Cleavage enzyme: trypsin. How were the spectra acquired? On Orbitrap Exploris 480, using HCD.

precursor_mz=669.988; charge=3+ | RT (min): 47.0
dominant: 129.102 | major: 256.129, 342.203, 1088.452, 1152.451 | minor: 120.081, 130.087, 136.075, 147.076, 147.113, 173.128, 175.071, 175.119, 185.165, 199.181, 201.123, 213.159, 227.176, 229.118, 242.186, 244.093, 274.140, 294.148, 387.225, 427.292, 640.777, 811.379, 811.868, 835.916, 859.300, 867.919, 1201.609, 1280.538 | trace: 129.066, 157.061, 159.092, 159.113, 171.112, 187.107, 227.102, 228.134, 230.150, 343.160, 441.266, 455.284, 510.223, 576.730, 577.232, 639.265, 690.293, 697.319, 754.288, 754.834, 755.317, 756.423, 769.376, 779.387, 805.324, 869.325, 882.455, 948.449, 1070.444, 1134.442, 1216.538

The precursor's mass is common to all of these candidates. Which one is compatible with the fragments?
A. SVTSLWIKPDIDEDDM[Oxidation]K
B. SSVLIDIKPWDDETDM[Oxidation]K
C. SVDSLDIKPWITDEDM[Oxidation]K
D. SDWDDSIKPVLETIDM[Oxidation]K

Best fit: B
b and y ions with a match: 3 for A, 17 for B, 4 for C and 2 for D.

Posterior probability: 98%
Fragment assignments: 129.102 -> y1-H2O, 130.087 -> y1-NH3, 147.076 -> a2, 147.113 -> y1, 157.061 -> b2-H2O, 159.092 -> W immonium, 175.071 -> b2, 230.150 -> y2-CH4SO, 256.129 -> b3-H2O, 274.140 -> b3, 294.148 -> y2, 342.203 -> internal-LID, 387.225 -> b4, 455.284 -> internal-LIDI, 510.223 -> y4, 576.730 -> y9++, 577.232 -> y9++ M+1, 639.265 -> y5, 640.777 -> y10++, 690.293 -> y6-CH4SO, 697.319 -> y11++, 754.288 -> y6, 754.834 -> y12++, 805.324 -> y7-CH4SO, 811.379 -> y13++, 835.916 -> y14-CH4SO++, 867.919 -> y14++, 869.325 -> y7, 1088.452 -> y9-CH4SO, 1134.442 -> y9-H2O, 1152.451 -> y9, 1280.538 -> y10